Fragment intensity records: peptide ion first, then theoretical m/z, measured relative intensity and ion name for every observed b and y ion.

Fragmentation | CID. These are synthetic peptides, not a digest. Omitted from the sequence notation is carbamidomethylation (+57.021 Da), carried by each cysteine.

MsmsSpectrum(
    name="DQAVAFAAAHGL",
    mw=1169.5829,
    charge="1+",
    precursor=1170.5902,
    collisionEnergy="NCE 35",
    ms2=[(397.219, 6.0, "y4"), (468.257, 9.0, "y5"), (485.235, 1.0, "b5"), (539.294, 9.0, "y6"), (632.304, 3.0, "b6"), (686.362, 16.0, "y7"), (703.341, 9.0, "b7"), (757.399, 22.0, "y8"), (774.378, 26.0, "b8"), (845.415, 43.0, "b9"), (856.468, 6.0, "y9"), (927.505, 10.0, "y10"), (982.474, 100.0, "b10"), (1039.496, 66.0, "b11"), (1055.563, 28.0, "y11")]
)

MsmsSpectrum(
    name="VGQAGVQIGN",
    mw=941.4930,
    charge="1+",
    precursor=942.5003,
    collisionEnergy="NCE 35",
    ms2=[(285.156, 3.0, "b3"), (303.166, 2.0, "y3"), (356.193, 5.0, "b4"), (413.214, 11.0, "b5"), (431.225, 16.0, "y4"), (512.283, 20.0, "b6"), (530.293, 2.0, "y5"), (587.315, 4.0, "y6"), (640.341, 30.0, "b7"), (658.352, 17.0, "y7"), (753.425, 100.0, "b8"), (786.410, 9.0, "y8"), (810.447, 36.0, "b9")]
)

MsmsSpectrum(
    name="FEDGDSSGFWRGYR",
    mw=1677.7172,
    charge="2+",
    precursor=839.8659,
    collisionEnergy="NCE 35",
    ms2=[(395.204, 4.0, "y3"), (471.241, 1.0, "y7(2+)"), (514.757, 2.0, "y8(2+)"), (558.273, 100.0, "y9(2+)"), (564.194, 2.0, "b5"), (615.786, 1.0, "y10(2+)"), (644.297, 93.0, "y11(2+)"), (701.810, 30.0, "y12(2+)"), (738.258, 2.0, "b7"), (795.279, 2.0, "b8"), (941.474, 3.0, "y7"), (1115.538, 2.0, "y9"), (1284.528, 3.0, "b11"), (1504.613, 3.0, "b13")]
)

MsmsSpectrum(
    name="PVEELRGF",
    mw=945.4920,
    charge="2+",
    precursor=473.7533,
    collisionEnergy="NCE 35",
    ms2=[(166.086, 3.0, "y1"), (197.128, 28.0, "b2"), (223.108, 1.0, "y2"), (326.171, 9.0, "b3"), (362.703, 8.0, "b6(2+)"), (379.209, 6.0, "y3"), (391.214, 7.0, "b7(2+)"), (425.227, 2.0, "y7(2+)"), (455.214, 11.0, "b4"), (492.293, 15.0, "y4"), (568.298, 2.0, "b5"), (621.336, 19.0, "y5"), (724.399, 2.0, "b6"), (750.378, 100.0, "y6"), (781.420, 3.0, "b7"), (849.446, 12.0, "y7")]
)

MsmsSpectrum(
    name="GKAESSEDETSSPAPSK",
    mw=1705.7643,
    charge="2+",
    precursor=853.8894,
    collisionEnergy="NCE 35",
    ms2=[(257.161, 1.0, "b3"), (331.198, 72.0, "y3"), (386.203, 14.0, "b4"), (387.703, 3.0, "y8(2+)"), (402.235, 8.0, "y4"), (402.672, 2.0, "b8(2+)"), (473.235, 7.0, "b5"), (499.287, 66.0, "y5"), (560.267, 7.0, "b6"), (561.233, 1.0, "b11(2+)"), (586.320, 33.0, "y6"), (653.276, 3.0, "b13(2+)"), (661.291, 4.0, "y13(2+)"), (673.352, 34.0, "y7"), (689.310, 17.0, "b7"), (725.813, 7.0, "y14(2+)"), (737.321, 2.0, "b15(2+)"), (761.331, 4.0, "y15(2+)"), (774.399, 51.0, "y8"), (780.837, 5.0, "b16(2+)"), (804.337, 51.0, "b8"), (825.379, 4.0, "y16(2+)"), (903.442, 68.0, "y9"), (933.380, 22.0, "b9"), (1018.469, 65.0, "y10"), (1034.427, 19.0, "b10"), (1121.459, 24.0, "b11"), (1147.511, 45.0, "y11"), (1208.491, 61.0, "b12"), (1234.543, 71.0, "y12"), (1305.544, 4.0, "b13"), (1321.575, 100.0, "y13"), (1376.581, 97.0, "b14"), (1450.618, 41.0, "y14"), (1521.655, 60.0, "y15"), (1560.666, 5.0, "b16")]
)

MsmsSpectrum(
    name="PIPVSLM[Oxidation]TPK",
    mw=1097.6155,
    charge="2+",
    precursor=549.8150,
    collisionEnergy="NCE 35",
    ms2=[(211.144, 15.0, "b2"), (444.747, 100.0, "y8(2+)"), (501.289, 2.0, "y9(2+)"), (692.365, 6.0, "y6"), (791.433, 1.0, "y7"), (888.486, 70.0, "y8")]
)

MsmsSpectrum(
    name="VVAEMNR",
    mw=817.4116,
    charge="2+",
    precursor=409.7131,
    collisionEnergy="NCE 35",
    ms2=[(175.119, 2.0, "y1"), (199.144, 30.0, "b2"), (270.181, 4.0, "b3"), (289.162, 2.0, "y2"), (310.645, 3.0, "y5(2+)"), (360.179, 2.0, "y6(2+)"), (399.224, 4.0, "b4"), (420.202, 7.0, "y3"), (530.264, 1.0, "b5"), (549.245, 9.0, "y4"), (620.282, 100.0, "y5"), (719.350, 2.0, "y6")]
)

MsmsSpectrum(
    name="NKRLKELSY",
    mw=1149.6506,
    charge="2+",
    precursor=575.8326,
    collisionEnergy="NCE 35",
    ms2=[(182.081, 10.2, "y1"), (243.145, 2.3, "b2"), (269.113, 28.4, "y2"), (320.716, 5.7, "b5(2+)"), (376.713, 10.2, "y6(2+)"), (382.197, 4.5, "y3"), (385.238, 5.7, "b6(2+)"), (399.246, 6.8, "b3"), (441.780, 51.1, "b7(2+)"), (454.764, 3.4, "y7(2+)"), (485.296, 100.0, "b8(2+)"), (511.240, 3.4, "y4"), (512.330, 5.7, "b4"), (518.811, 8.0, "y8(2+)"), (639.335, 3.4, "y5"), (640.425, 34.1, "b5"), (752.419, 8.0, "y6"), (769.468, 20.5, "b6"), (882.552, 20.5, "b7"), (908.520, 6.8, "y7"), (969.584, 2.3, "b8")]
)

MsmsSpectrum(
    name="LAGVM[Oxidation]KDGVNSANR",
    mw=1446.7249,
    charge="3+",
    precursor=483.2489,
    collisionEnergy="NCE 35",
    ms2=[(185.128, 11.0, "b2"), (242.150, 3.0, "b3"), (281.141, 5.0, "y5(2+)"), (289.162, 2.0, "y2"), (341.218, 5.0, "b4"), (360.199, 6.0, "y3"), (416.699, 1.0, "y8(2+)"), (444.236, 7.0, "b9(2+)"), (447.231, 9.0, "y4"), (501.258, 4.0, "b10(2+)"), (544.774, 4.0, "b11(2+)"), (554.264, 29.0, "y10(2+)"), (561.274, 17.0, "y5"), (603.798, 5.0, "y11(2+)"), (632.309, 100.0, "y12(2+)"), (667.828, 14.0, "y13(2+)"), (788.397, 2.0, "b8"), (887.466, 4.0, "b9")]
)

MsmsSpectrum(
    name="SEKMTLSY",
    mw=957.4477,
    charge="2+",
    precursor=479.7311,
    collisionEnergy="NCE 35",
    ms2=[(182.081, 65.0, "y1"), (217.082, 20.0, "b2"), (269.113, 78.0, "y2"), (345.177, 6.0, "b3"), (345.678, 2.0, "b6(2+)"), (371.694, 2.0, "y6(2+)"), (382.197, 12.0, "y3"), (389.194, 11.0, "b7(2+)"), (577.265, 17.0, "b5"), (614.285, 11.0, "y5"), (690.349, 90.0, "b6"), (742.380, 54.0, "y6"), (777.381, 100.0, "b7")]
)

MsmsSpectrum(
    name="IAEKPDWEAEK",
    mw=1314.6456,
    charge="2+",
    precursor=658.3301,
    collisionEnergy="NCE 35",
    ms2=[(276.155, 1.0, "y2"), (314.171, 6.0, "b3"), (347.193, 7.0, "y3"), (442.266, 3.0, "b4"), (476.235, 2.0, "y4"), (501.748, 12.0, "y8(2+)"), (566.269, 7.0, "y9(2+)"), (601.788, 23.0, "y10(2+)"), (662.314, 5.0, "y5"), (777.341, 2.0, "y6"), (840.425, 2.0, "b7"), (874.394, 100.0, "y7"), (969.468, 7.0, "b8"), (1002.489, 10.0, "y8"), (1040.505, 4.0, "b9"), (1131.532, 8.0, "y9"), (1169.547, 8.0, "b10"), (1202.569, 1.0, "y10")]
)

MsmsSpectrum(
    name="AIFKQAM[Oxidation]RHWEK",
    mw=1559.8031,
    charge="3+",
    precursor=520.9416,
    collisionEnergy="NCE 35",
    ms2=[(185.128, 4.1, "b2"), (276.155, 2.7, "y2"), (460.292, 29.7, "b4"), (462.235, 4.1, "y3"), (481.766, 2.7, "b8(2+)"), (487.237, 4.1, "y7(2+)"), (550.295, 6.8, "b9(2+)"), (551.267, 9.5, "y8(2+)"), (615.314, 17.6, "y9(2+)"), (643.335, 8.1, "b10(2+)"), (688.848, 100.0, "y10(2+)"), (707.856, 44.6, "b11(2+)")]
)

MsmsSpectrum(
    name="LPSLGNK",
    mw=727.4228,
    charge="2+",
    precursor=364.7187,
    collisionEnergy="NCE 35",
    ms2=[(147.113, 2.0, "y1"), (211.144, 16.0, "b2"), (259.650, 2.0, "y5(2+)"), (261.156, 1.0, "y2"), (298.176, 2.0, "b3"), (308.177, 100.0, "y6(2+)"), (318.177, 6.0, "y3"), (411.260, 2.0, "b4"), (431.261, 3.0, "y4"), (518.293, 44.0, "y5"), (582.325, 1.0, "b6"), (615.346, 40.0, "y6")]
)

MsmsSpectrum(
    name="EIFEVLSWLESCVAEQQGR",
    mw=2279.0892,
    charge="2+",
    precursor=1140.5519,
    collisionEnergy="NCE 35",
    ms2=[(360.199, 9.9, "y3"), (390.202, 2.5, "b3"), (488.258, 53.1, "y4"), (517.738, 4.9, "y9(2+)"), (519.245, 2.5, "b4"), (582.259, 3.7, "y10(2+)"), (617.300, 51.9, "y5"), (618.313, 22.2, "b5"), (638.801, 4.9, "y11(2+)"), (688.337, 69.1, "y6"), (731.397, 17.3, "b6"), (775.357, 2.5, "y13(2+)"), (787.406, 16.1, "y7"), (818.429, 14.8, "b7"), (831.899, 6.2, "y14(2+)"), (881.433, 82.7, "y15(2+)"), (945.954, 2.5, "y16(2+)"), (947.436, 76.6, "y8"), (1004.509, 100.0, "b8"), (1019.489, 18.5, "y17(2+)"), (1034.468, 87.6, "y9"), (1117.593, 87.6, "b9"), (1163.511, 66.7, "y10"), (1246.635, 40.7, "b10"), (1276.595, 72.9, "y11"), (1333.667, 33.3, "b11"), (1462.674, 34.6, "y12"), (1493.698, 2.5, "b12"), (1549.706, 43.2, "y13"), (1592.766, 6.2, "b13"), (1662.790, 11.1, "y14"), (1663.804, 27.1, "b14"), (1761.859, 1.2, "y15"), (1792.846, 24.7, "b15"), (1920.905, 7.4, "b16")]
)